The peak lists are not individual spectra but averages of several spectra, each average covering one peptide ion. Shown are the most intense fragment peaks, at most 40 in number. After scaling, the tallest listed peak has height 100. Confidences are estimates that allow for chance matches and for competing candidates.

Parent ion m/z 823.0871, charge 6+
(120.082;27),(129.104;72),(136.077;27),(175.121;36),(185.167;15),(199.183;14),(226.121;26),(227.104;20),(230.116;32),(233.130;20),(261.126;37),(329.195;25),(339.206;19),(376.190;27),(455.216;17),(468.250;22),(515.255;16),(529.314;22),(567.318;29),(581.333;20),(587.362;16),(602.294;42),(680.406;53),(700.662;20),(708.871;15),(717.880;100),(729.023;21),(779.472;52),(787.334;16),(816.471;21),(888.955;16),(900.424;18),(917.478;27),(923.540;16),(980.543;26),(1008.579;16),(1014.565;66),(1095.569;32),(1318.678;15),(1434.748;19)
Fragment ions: y1 +R = 175.121; y3 +PG = 329.195; y5 +TV = 529.314; y8 +SSI = 816.471; y10 +PT = 1014.565; immonium F = 120.082
Leading candidate: GSQN(deam)RDEITKDGFQSN(deam)HAGGILGGISSGQQIIAHMALKPTSSITVPGR
Probability: 0.50

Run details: The material is from Escherichia coli. Dissociation method: HCD.